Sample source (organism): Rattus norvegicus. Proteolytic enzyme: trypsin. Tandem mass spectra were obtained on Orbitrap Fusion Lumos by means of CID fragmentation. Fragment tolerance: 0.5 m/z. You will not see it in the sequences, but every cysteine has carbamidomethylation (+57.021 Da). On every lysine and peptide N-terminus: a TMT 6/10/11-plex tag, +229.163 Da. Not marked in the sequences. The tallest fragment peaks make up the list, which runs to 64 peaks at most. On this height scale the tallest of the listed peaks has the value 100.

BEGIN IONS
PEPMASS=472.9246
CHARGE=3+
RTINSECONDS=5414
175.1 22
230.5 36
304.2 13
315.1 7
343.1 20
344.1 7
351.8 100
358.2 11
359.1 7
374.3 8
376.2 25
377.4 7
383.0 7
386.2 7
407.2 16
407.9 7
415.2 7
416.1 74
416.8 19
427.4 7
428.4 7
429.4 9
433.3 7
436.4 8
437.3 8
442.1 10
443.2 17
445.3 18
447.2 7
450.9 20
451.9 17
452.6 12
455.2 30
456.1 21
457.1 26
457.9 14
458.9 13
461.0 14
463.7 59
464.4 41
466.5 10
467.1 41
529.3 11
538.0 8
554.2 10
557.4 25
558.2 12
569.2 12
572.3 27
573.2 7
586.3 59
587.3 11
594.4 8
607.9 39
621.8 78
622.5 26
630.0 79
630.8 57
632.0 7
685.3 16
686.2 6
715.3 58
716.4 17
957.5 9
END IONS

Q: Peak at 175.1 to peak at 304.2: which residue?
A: Gap: 129.1 | Match: glutamate (E) | Residue mass: 129.0

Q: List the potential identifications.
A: LNEELERER
Assignment confidence: near certain, 99%

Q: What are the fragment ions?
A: y5++ 351.8, b8++ 621.8, y6++ 416.1, b3 586.3, b4 715.3, precursor-H2O+++ 467.1, y4-NH3 572.3, b2 457.1, b7++ 557.4, y1 175.1, y3-NH3 443.2, b4 isotope 716.4, y6-H2O++ 407.2, y5-NH3 685.3, y2 304.2, b3 isotope 587.3, b4++ 358.2, b6 957.5, y8++ 538.0, y4-NH3 isotope 573.2, y5-NH3 isotope 686.2

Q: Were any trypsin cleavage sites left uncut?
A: After R7; 1 in total.

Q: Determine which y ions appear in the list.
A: y1, y2, y5, y6 and y8.

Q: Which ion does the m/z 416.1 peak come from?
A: Peak at m/z 416.1, assigned y6++: the last 6 residues (ELERER), charge 2+.

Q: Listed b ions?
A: b2, b3, b4, b6, b7 and b8.